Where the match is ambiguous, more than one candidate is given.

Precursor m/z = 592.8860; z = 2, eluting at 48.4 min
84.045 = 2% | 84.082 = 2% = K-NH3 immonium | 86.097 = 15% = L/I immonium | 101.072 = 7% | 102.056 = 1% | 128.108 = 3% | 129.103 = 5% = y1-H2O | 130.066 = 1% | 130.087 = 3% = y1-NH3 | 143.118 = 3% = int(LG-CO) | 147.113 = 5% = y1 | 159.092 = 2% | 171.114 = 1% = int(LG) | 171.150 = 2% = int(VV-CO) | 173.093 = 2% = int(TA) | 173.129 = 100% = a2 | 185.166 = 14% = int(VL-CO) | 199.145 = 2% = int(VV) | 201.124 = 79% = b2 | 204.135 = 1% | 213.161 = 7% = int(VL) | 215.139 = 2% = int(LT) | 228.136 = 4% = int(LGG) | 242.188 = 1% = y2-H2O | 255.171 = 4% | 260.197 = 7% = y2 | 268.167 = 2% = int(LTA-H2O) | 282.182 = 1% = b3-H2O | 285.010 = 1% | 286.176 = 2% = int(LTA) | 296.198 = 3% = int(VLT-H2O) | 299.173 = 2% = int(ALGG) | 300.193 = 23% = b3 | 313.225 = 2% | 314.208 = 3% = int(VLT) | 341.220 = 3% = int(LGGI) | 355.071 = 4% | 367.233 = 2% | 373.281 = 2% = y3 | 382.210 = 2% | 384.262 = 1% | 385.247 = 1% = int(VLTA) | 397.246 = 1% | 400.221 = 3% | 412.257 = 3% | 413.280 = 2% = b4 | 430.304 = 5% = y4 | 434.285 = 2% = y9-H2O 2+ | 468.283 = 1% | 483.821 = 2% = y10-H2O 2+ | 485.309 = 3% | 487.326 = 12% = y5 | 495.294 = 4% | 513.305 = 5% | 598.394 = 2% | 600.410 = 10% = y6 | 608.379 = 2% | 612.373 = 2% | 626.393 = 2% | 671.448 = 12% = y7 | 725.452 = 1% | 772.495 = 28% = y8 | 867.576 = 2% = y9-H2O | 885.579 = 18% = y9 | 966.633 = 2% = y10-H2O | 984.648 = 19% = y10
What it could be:
1) TVVLTALGGILK | near certain, 99%
Mods: none
Chemical formula: C55H101N13O15
Theoretical neutral mass: 1183.7540 Da
Precursor mass error: +2.9 ppm
Cleavages seen: 10 of 11
Observed mass: 1183.757 Da
Cleavage: one end was not made by the enzyme
Order not shown by the fragments: T1-V2

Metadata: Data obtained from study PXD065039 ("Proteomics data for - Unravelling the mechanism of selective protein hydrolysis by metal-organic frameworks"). Source organism: Bos taurus. The study asks how the zirconium metal-organic framework UiO-66 selectively hydrolyses whole proteins. Purified proteins (bovine cytochrome c and hemoglobin, horse myoglobin) were incubated with UiO-66 and the resulting peptides were analysed by LC-MS/MS and compared with molecular docking to find the cleavage sites. Sample details: material: purified myoglobin; treatment: UiO-66 hydrolysis. Proteins were cut into peptides with trypsin. Spectrometer: Q Exactive HF.